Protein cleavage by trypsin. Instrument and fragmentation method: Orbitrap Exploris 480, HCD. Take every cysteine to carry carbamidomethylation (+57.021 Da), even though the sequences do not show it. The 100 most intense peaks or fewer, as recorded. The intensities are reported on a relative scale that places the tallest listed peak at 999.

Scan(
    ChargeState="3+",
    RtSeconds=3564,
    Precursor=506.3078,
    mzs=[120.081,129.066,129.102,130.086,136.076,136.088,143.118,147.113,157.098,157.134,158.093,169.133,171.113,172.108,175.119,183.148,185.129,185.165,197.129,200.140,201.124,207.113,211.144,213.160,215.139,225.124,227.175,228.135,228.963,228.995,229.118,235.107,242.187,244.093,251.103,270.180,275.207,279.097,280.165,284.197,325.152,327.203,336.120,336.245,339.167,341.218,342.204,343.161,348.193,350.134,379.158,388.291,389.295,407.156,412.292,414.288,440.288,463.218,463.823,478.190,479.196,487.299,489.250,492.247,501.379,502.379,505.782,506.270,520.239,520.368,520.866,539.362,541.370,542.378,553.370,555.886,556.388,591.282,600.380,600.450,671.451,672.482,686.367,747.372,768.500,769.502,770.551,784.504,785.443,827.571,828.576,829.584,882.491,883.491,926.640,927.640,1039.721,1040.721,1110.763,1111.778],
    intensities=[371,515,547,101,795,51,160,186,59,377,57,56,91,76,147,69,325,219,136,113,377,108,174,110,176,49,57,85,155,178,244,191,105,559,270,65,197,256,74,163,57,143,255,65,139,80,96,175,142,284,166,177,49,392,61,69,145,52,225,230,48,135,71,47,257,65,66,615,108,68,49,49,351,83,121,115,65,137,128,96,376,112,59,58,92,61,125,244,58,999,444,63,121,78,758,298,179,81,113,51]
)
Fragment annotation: y1 at 147.113, y2 at 275.207, y3 at 388.291, y4 at 501.379, y5 at 600.450, y6++ at 336.245, y7 at 770.551, y8 at 827.571, y8++ at 414.288, y9 at 926.640, y9++ at 463.823, y10 at 1039.721, y10++ at 520.368, y11 at 1110.763, y11++ at 555.886, b2 at 129.066, b3 at 244.093, b4 at 407.156, b5 at 478.190, b6 at 591.282, b8 at 747.372, y1-H2O at 129.102, y1-NH3 at 130.086, internal GVA at 228.135, internal IVG at 270.180, internal AIV at 284.197, internal VGVA at 327.203, internal GDY at 336.120, internal AIVG at 341.218, internal YAI at 348.193, internal DYA at 350.134, internal DYAI at 463.218, Imm-Y at 136.076, y3 isotope at 389.295, b5 isotope at 479.196, y4 isotope at 502.379, y10++ isotope at 520.866, y11++ isotope at 556.388, y8 isotope at 828.576, y8 2nd isotope at 829.584, y9 isotope at 927.640, y10 isotope at 1040.721
ID: AGDYAIVGVAVLLKK 0.99
Mods: none | Chemical formula: C71H121N17O19 | Theoretical neutral mass: 1515.9025 Da | Intensity explained: 52% | Bond coverage: 13 of 14 | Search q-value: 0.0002 | Residues the ladder does not order: A1-G2
Probable co-eluting peptide: DLLAIQAIR (2+), giving y1 at 175.119, b2 at 229.118, b3 at 342.204, y4 at 487.299, y5 at 600.380, y7 at 784.504